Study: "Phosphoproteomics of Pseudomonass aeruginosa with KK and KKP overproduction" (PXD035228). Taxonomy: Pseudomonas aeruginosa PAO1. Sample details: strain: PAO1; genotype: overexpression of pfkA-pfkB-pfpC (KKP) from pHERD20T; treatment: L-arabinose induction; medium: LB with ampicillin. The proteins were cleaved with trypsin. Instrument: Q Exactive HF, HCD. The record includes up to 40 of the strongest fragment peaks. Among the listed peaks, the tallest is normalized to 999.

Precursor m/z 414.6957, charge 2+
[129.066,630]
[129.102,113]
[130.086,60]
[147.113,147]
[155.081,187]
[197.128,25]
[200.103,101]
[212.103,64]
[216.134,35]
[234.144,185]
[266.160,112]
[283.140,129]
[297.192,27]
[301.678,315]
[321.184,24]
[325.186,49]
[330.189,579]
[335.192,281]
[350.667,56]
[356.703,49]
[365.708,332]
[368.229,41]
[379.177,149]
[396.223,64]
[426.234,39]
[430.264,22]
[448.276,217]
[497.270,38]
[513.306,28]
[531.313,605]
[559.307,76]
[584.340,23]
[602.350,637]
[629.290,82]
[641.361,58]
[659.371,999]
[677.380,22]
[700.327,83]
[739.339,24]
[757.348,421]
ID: AGAT(+79.97)LTSK, firm, 99%
Mods: phosphorylation on T4 | Chemical formula: C31H58N9O15P | Mass error: -2.6 ppm | Matched intensity: 90% | Protein: Na(+)-translocating NADH-quinone reductase subunit C (nqrC, Q9HZK8) | Species: Pseudomonas aeruginosa | Termini: one end was not made by the enzyme | Residues the ladder does not order: none
Explained peaks: 129.066 (b2+); 129.102 (y1-H2O+); 130.086 (y1-NH3+); 147.113 (y1+); 200.103 (b3+); 216.134 (y2-H2O+); 234.144 (y2+); 266.160 (y5-H3PO4++); 283.140 (b4-H3PO4+); 301.678 (y6-H3PO4++); 330.189 (y7-H3PO4++); 335.192 (y3+); 350.667 (y6++); 365.708 (precursor-H3PO4++); 379.177 (y7++); 396.223 (b5-H3PO4+); 430.264 (y4-H2O+); 448.276 (y4+); 497.270 (b6-H3PO4+); 531.313 (y5-H3PO4+); 602.350 (y6-H3PO4+); 629.290 (y5+); 659.371 (y7-H3PO4+); 700.327 (y6+); 739.339 (y7-H2O+); 757.348 (y7+)